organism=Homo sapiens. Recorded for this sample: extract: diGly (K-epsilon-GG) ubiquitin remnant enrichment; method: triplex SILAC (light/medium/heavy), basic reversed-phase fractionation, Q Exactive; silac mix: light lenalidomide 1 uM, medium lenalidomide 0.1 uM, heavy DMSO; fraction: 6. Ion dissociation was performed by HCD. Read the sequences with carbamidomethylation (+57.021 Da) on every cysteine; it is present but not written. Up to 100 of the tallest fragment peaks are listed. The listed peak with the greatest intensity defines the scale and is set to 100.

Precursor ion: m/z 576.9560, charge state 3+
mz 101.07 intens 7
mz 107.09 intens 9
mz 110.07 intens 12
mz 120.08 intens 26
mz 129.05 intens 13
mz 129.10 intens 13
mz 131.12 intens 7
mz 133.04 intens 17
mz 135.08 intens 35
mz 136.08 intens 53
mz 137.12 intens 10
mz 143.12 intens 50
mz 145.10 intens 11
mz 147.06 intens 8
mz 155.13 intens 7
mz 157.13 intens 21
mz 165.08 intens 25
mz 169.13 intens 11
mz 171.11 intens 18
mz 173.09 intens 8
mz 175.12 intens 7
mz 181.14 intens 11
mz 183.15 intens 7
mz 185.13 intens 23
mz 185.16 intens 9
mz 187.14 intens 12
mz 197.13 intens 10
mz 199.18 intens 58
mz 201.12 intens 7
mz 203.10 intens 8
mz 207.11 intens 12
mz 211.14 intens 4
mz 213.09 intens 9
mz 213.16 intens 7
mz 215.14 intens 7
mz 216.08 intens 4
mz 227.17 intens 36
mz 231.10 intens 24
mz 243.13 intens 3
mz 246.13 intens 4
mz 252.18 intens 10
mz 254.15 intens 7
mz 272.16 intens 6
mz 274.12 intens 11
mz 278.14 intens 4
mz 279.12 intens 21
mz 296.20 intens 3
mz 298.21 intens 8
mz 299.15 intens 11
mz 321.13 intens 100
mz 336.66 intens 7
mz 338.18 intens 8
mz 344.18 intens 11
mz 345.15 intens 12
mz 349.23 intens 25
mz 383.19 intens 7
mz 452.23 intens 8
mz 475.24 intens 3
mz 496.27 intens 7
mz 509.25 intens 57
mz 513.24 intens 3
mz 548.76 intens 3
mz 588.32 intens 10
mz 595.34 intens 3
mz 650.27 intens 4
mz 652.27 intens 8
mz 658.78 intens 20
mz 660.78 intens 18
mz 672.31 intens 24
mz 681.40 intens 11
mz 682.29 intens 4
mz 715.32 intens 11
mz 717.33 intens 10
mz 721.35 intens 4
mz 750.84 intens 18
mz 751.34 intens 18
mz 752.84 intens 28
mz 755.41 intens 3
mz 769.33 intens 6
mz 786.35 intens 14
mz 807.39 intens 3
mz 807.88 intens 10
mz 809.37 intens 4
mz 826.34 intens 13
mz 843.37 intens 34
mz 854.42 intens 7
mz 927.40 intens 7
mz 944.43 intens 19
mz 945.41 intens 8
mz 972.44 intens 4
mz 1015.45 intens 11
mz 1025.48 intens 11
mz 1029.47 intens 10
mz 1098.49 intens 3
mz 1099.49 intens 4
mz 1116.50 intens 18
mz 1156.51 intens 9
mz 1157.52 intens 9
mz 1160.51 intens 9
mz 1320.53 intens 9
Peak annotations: 509.25 [y4]; 136.08 [immonium Y]; 143.12 [a2]; 843.37 [y7]; 672.31 [y5]; 944.43 [y8]; 1116.50 [y10]; 171.11 [b2]; 786.35 [y6]; 826.34 [y7-NH3]; 1015.45 [y9]; 344.18 [int. LTE]; 338.18 [y2]; 452.23 [y3]; 175.12 [y1]; 383.19 [b4-H2O]; 496.27 [b5-H2O]; 254.15 [b3-H2O]; 927.40 [y8-NH3]; 336.66 [y5^2]; 769.33 [y6-NH3]; 272.16 [b3]; 1099.49 [y10-NH3]; 595.34 [b6-H2O]; 1098.49 [y10-H2O]
Best hit: GLTELVTATGNYGNYR (prob. 0.99)
Chemical formula: C75H117N21O26 | Cleavages seen: 12 of 15 | Source protein: RAS guanyl-releasing protein 2 (RASGRP2, Q7LDG7) | Protein positions: 275-290 | Observed mass: 1727.846 Da | Stretches of unproven order: G1-L2, E4-V6